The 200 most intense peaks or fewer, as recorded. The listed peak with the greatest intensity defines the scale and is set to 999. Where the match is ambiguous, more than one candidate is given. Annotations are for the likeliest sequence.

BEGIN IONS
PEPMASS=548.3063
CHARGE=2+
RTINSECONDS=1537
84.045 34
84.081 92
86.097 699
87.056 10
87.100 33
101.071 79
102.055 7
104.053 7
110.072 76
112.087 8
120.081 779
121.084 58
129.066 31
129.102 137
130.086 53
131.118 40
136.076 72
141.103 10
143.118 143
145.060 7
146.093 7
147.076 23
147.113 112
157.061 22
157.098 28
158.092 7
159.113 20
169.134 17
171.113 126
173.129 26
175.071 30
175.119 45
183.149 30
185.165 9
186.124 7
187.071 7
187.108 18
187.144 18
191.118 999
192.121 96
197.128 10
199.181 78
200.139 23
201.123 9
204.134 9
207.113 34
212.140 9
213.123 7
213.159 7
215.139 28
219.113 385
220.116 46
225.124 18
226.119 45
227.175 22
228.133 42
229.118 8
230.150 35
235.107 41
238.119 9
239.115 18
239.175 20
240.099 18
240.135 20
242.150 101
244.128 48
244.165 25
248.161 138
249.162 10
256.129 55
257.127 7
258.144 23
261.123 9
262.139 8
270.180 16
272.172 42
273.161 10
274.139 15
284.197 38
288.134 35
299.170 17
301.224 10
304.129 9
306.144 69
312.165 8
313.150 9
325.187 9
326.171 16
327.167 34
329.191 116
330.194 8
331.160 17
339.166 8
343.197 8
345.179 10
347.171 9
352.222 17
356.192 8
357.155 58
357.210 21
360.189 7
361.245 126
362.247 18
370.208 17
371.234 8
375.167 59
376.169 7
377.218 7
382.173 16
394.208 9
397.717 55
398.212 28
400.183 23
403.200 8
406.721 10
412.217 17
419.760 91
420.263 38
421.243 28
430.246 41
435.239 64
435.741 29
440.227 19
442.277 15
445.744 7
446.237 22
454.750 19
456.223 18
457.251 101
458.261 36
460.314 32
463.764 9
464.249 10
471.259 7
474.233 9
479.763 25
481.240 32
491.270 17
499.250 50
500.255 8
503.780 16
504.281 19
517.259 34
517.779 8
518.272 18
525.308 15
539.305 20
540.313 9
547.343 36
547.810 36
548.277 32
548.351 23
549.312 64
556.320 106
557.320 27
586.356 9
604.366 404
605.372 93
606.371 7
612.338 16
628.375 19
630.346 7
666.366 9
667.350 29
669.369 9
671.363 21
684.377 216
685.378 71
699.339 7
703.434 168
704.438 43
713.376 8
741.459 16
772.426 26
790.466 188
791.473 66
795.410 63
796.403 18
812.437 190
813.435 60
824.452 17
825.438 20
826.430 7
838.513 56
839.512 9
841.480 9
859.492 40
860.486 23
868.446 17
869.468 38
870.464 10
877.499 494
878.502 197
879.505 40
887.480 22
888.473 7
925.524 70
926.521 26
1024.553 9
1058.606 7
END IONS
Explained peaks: 147.113 [y1 +K] | 248.161 [y2 +T] | 361.245 [y3 +I] | 460.314 [y4 +V] | 604.366 [y6 +GS] | 703.434 [y7 +V] | 352.222 [y7(2+)] | 790.466 [y8 +S] | 877.499 [y9 +S] | 219.113 [b2 +AF] | 306.144 [b3 +S] | 129.102 [y1-H2O] | 130.086 [y1-NH3] | 230.150 [y2-H2O] | 586.356 [y6-H2O] | 859.492 [y9-H2O] | 430.246 [y9-H2O(2+)] | 503.780 [y10-H2O(2+)] | 288.134 [b3-H2O] | 375.167 [b4-H2O] | 474.233 [b5-H2O] | 191.118 [a2] | 539.305 [parent-H2O(2+)] | 145.060 [GS internal] | 147.076 [SS-CO internal] | 157.061 [SS-H2O internal] | 157.098 [VG internal] | 159.113 [SV-CO internal] | 175.071 [SS internal] | 185.165 [VI-CO internal] | 187.108 [SV internal] | 187.144 [IT-CO internal] | 197.128 [IT-H2O internal] | 207.113 [FS-CO internal] | 213.159 [VI internal] | 215.139 [IT internal] | 226.119 [SVG-H2O internal] | 235.107 [FS internal] | 244.128 [SVG internal] | 256.129 [SSV-H2O internal] | 274.139 [SSV internal] | 331.160 [SSVG internal] | 343.197 [VGSV internal] | 84.081 [imm(K-NH3)] | 86.097 [imm(L/I)] | 120.081 [imm(F)] | 87.100 [imm(L/I)+i] | 121.084 [imm(F)+i] | 192.121 [a2+i] | 220.116 [b2+i] | 249.162 [y2+i] | 362.247 [y3+i] | 376.169 [b4-H2O+i] | 504.281 [y10-H2O(2+)+i] | 605.372 [y6+i] | 606.371 [y6+2i] | 704.438 [y7+i] | 791.473 [y8+i] | 878.502 [y9+i] | 879.505 [y9+2i]
Suggested sequence: AFSSVGSVITK
Assignment confidence: confident, 99%
Chemical formula: C49H82N12O16
Calculated mass: 1094.5972 Da
Explained intensity: 61%
Species: Homo sapiens
Precursor neutral mass: 1094.598 Da
Residues the ladder does not order: A1-F2, G6-S7

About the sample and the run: The sample was obtained from Homo sapiens. Peptide fragmentation: HCD.